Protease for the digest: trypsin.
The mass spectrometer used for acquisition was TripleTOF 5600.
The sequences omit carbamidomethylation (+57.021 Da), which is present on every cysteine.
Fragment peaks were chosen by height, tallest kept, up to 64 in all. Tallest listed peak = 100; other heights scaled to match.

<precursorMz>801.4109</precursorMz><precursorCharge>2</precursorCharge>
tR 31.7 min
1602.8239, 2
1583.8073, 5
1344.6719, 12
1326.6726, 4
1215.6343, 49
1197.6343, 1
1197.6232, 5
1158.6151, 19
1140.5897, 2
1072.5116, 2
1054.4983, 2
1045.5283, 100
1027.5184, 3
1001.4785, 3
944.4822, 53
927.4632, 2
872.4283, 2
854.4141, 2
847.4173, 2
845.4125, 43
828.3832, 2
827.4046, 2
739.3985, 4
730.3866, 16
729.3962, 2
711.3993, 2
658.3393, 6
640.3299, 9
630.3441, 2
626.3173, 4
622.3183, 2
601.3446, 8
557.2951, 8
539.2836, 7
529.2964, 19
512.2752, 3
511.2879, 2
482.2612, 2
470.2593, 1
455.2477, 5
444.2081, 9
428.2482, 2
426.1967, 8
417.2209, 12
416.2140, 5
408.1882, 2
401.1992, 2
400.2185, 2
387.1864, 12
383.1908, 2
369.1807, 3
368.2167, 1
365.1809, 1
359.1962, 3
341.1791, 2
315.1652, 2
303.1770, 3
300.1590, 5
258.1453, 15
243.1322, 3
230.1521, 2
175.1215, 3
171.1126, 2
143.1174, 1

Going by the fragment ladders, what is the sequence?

At charge 2+, a precursor m/z of 801.4109 gives a neutral mass of 1600.807 Da.

y ladder, starting at 19.018 for water plus a proton, read from the C-terminus:
y1 175.1215: +156.1037 = R
y2 303.1770: +128.0555 = Q
y3 417.2209: +114.0439 = N
y5 601.3446: +184.1237 = maybe A + L/I; order not shown
y6 730.3866: +129.0420 = E
y7 845.4125: +115.0259 = D
y8 944.4822: +99.0697 = V
y9 1045.5283: +101.0461 = T
y10 1158.6151: +113.0868 = L/I
y11 1215.6343: +57.0192 = G
y12 1344.6719: +129.0376 = E
How far from the last y ion to MH+? 257.14 = maybe E + K, or R + T; order not shown

b series, N-terminal residue first, counted from a proton (1.007):
b? 258.1453: +257.1380 = maybe E + K, or R + T; order not shown
b? 387.1864: +129.0411 = E
b? 444.2081: +57.0217 = G
b? 557.2951: +113.0870 = L/I
b? 658.3393: +101.0442 = T
b? 872.4283: +214.0890 = maybe D + V; order not shown
b? 1001.4785: +129.0502 = E
b? 1072.5116: +71.0331 = A

The complement of y 417.2209 lies 113.09 from b 1072.5116: L/I

These singly charged ions give only part of the sequence: {257.1380}EGLTVDEALNQR. Each L may be isoleucine.

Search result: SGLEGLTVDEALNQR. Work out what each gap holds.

- SGL: calculated 257.138, observed 257.1380
The whole peptide comes to 1600.806 Da, against 1600.807 measured.

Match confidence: 99%
Assignments: y1 = 175.1215; y2 = 303.1770; y3 = 417.2209; y5 = 601.3446; y6 = 730.3866; y7 = 845.4125; y8 = 944.4822; y9 = 1045.5283; y10 = 1158.6151; y11 = 1215.6343; y12 = 1344.6719; y13 2+ = 729.3962; b3 = 258.1453; b4 = 387.1864; b5 = 444.2081; b6 = 557.2951; b7 = 658.3393; b9 = 872.4283; b10 = 1001.4785; b11 = 1072.5116; y7-H2O = 827.4046; y7-NH3 = 828.3832; y8-NH3 = 927.4632; y9-H2O = 1027.5184; y10-H2O = 1140.5897; y11-H2O = 1197.6232; y12-H2O = 1326.6726; b4-H2O = 369.1807; b5-H2O = 426.1967; b6-H2O = 539.2836; b7-H2O = 640.3299; b8-H2O = 739.3985; b9-H2O = 854.4141; b11-H2O = 1054.4983; a3 = 230.1521; a5 = 416.2140; a6 = 529.2964; a7 = 630.3441; int. GL-CO = 143.1174; int. GL = 171.1126; int. LE = 243.1322